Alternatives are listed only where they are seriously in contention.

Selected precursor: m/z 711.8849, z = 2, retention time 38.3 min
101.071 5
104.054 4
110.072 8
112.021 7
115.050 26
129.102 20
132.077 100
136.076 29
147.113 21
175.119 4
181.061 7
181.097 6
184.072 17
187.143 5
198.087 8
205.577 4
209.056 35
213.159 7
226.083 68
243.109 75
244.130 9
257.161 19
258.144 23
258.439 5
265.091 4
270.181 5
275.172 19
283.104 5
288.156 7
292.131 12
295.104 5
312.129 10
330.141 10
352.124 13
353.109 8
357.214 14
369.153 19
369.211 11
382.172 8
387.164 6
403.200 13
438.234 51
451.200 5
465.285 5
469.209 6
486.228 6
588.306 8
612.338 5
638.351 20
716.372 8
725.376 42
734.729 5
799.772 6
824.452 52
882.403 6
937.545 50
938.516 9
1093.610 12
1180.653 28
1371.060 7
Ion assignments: y1 = 147.113; y2 = 275.172; y3 = 438.234; y5 = 638.351; y6 = 725.376; y7 = 824.452; y8 = 937.545; y11 = 1180.653; b2 = 243.109; b3 = 330.141; b4 = 387.164; b5 = 486.228; y1-H2O = 129.102; y2-H2O = 257.161; y2-NH3 = 258.144; b2-NH3 = 226.083; b3-H2O = 312.129; b4-H2O = 369.153; b5-NH3 = 469.209; internal VI = 213.159; internal SGV = 244.130; internal GVI = 270.181; internal SSI = 288.156; internal YQ = 292.131; internal SGVI = 357.214; Imm-Q = 101.071; Imm-Y = 136.076
Possible identities: {"NQSGVIVSSIYQK": 0.99}
Modifications: none
Formula: C62H103N17O21
Cleavages seen: 10 of 12
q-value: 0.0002
Source protein: Trypsin domain/PDZ (TPE_2201, S5ZWC2)
Residues: 425-437
Measured neutral mass: 1421.755 Da

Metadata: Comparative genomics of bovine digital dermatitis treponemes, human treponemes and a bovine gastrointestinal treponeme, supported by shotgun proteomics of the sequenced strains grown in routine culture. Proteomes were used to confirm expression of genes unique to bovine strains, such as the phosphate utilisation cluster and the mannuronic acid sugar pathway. Experimental condition: organism: Treponema pedis; material: cell pellet. Digested with trypsin. The experiment used Q Exactive as its mass spectrometer.